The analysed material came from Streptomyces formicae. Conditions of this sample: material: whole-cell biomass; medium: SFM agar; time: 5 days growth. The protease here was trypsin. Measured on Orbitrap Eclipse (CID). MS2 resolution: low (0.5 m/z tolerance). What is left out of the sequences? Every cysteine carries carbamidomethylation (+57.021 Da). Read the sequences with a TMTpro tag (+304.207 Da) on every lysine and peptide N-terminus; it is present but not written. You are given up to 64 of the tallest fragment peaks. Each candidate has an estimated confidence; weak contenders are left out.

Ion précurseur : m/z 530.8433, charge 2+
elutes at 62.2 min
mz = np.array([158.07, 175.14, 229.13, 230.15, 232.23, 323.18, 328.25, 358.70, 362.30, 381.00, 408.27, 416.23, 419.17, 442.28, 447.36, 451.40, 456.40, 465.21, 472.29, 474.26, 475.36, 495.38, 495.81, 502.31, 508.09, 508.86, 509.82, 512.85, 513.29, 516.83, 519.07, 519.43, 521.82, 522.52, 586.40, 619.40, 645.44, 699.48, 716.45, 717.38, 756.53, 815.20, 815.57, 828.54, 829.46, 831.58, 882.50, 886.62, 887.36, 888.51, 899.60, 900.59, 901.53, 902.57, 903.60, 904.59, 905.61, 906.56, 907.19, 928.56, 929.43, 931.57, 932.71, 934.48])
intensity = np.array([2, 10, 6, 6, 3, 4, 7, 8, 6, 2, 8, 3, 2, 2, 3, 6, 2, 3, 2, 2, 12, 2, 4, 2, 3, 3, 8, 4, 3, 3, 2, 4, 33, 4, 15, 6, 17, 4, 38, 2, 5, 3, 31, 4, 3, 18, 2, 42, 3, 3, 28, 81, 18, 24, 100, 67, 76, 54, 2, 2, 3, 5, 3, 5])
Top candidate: GIGLAVAR
Est. probability: 45%
Competing matches: GLGLAVAR (45%)
These differ only by I and L, which have the same mass.
Observed mass: 1059.672 Da
Assignments under the best match:
mz,ion
158.07,y1-NH3
175.14,y1
229.13,y2-NH3
328.25,y3-NH3
362.30,b1
416.23,y4
447.36,a2
475.36,b2
521.82,p-H2O 2+
586.40,y6
645.44,b4
699.48,y7
716.45,b5
717.38,b5 iso1
815.57,b6
886.62,b7